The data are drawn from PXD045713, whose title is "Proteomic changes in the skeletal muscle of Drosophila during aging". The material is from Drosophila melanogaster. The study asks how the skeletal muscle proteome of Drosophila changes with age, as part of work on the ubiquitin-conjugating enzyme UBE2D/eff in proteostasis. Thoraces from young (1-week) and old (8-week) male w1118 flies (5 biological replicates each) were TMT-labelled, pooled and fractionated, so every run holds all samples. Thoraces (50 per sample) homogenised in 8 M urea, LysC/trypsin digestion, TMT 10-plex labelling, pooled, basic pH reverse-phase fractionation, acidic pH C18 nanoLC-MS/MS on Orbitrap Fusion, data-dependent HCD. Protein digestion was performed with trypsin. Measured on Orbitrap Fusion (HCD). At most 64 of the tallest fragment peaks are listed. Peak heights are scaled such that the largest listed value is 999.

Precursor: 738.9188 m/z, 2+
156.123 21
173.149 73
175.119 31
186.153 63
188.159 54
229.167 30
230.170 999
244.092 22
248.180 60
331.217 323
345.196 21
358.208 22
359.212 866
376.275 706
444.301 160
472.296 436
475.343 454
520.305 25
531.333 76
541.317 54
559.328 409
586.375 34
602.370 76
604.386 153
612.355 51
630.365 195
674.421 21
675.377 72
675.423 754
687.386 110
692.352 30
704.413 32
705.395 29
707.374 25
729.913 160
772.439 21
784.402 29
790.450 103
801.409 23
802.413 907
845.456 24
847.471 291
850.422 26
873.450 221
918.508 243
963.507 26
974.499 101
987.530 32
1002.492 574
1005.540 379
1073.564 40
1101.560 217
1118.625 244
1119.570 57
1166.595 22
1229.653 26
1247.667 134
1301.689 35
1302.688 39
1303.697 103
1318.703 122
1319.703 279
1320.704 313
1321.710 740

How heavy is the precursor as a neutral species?
By the relation M = (m/z − 1.00728) × 2, M is 1475.823 Da.

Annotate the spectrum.
230.170: tag ion, 802.413: b(6), 359.212: b(1), 675.423: y(4), 376.275: y(1), 1002.492: b(8), 475.343: y(2), 472.296: b(2), 559.328: b(3), 1005.540: y(8), 331.217: a(1), 847.471: y(6), 1118.625: y(9), 918.508: y(7), 873.450: b(7), 1101.560: b(9), 630.365: b(4), 729.913: precursor-H2O 2+, 444.301: a(2), 604.386: y(3), 687.386: b(5), 790.450: y(5), 974.499: a(8), 602.370: a(4), 531.333: a(3), 541.317: b(3)-H2O, 612.355: b(4)-H2O, 1073.564: a(9), 586.375: y(3)-H2O, 987.530: y(8)-H2O, 784.402: b(6)-H2O, 845.456: a(7), 244.092: internal AGD, 772.439: y(5)-H2O

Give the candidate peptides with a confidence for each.
(tmt)-ELSAGDAEVK(tmt)
Confidence: 99%

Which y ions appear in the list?
y1, y2, y3, y4, y5, y6, y7, y8 and y9.

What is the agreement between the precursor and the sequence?
Compared with the calculated m/z (738.9191), the error amounts to -0.5 ppm.

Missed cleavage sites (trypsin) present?
Missed sites: 0.

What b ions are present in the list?
b1, b2, b3, b4, b5, b6, b7, b8 and b9.